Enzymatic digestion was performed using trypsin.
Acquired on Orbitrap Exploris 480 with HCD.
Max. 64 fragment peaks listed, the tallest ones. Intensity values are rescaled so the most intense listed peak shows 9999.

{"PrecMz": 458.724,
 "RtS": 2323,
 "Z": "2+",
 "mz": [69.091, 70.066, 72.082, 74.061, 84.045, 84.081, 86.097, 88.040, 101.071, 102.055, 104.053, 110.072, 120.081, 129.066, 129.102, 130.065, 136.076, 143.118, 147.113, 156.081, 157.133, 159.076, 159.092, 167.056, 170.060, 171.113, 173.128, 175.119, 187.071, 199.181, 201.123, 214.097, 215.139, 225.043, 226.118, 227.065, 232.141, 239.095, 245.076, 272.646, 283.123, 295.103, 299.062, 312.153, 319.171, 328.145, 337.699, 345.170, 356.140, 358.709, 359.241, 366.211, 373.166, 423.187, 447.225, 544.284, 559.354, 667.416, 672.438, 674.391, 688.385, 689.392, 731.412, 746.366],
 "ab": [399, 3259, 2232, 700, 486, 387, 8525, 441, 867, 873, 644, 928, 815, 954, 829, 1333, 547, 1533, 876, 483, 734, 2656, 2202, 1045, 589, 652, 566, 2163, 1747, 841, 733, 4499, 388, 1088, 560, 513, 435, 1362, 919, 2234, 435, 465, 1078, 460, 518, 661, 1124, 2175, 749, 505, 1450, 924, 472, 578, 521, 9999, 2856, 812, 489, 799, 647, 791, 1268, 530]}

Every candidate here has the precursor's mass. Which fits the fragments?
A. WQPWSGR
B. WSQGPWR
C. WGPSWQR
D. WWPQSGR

The answer is D.

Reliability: 0.99
Ion assignments: P immonium 70.066, Q-NH3 immonium 84.045, Q immonium 101.071, W immonium 159.092, y1 175.119, y2 232.141, y5++ 272.646, y3 319.171, a2 345.170, b2 373.166, y5 544.284